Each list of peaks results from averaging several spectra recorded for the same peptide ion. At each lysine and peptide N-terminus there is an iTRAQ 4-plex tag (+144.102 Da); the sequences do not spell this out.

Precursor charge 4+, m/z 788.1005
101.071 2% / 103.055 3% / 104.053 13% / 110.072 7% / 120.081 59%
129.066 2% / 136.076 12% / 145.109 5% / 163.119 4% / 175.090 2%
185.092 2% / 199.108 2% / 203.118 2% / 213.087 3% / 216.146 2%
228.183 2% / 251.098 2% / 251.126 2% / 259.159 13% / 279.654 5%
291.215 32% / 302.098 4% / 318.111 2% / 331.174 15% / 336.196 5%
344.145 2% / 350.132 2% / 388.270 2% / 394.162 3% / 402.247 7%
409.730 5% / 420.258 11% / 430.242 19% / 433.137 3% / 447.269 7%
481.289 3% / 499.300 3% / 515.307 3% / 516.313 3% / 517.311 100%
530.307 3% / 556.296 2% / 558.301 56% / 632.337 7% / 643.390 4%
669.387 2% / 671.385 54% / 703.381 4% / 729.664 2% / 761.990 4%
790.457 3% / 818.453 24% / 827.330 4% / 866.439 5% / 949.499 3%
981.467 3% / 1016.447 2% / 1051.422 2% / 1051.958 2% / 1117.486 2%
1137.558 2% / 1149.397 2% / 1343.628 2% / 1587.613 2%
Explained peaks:
y1: 291.215
y2: 420.258
y3: 517.311
y3++: 259.159
y4: 632.337
y5: 703.381
y6: 866.439
y7: 981.467
y9: 1137.558
b1: 216.146
b2: 331.174
b3: 430.242
b4: 558.301
b5: 671.385
b6: 818.453
b7: 949.499
b19+++: 761.990
y3-H2O: 499.300
y11-H3PO4: 1343.628
y17-H3PO4++: 1016.447
y18-H3PO4++: 1051.958
y19-H3PO4++: 1117.486
a3: 402.247
a4: 530.307
a5: 643.390
a6: 790.457
internal DP-CO: 185.092
internal DP: 213.087
internal ADD: 302.098
internal MAD: 318.111
internal DAY: 350.132
internal MADD: 433.137
imm(Q): 101.071
imm(M): 104.053
imm(H): 110.072
imm(F): 120.081
imm(Y): 136.076
tag ion: 145.109
Sequences that fit:
#1 ADVQLFMADDAYSHHS(ph)GVDYADPEK: 60%
#2 ADVQLFMADDAYS(ph)HHSGVDYADPEK: 35%

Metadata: The sample is from Mus musculus. Tandem mass spectra were obtained by HCD.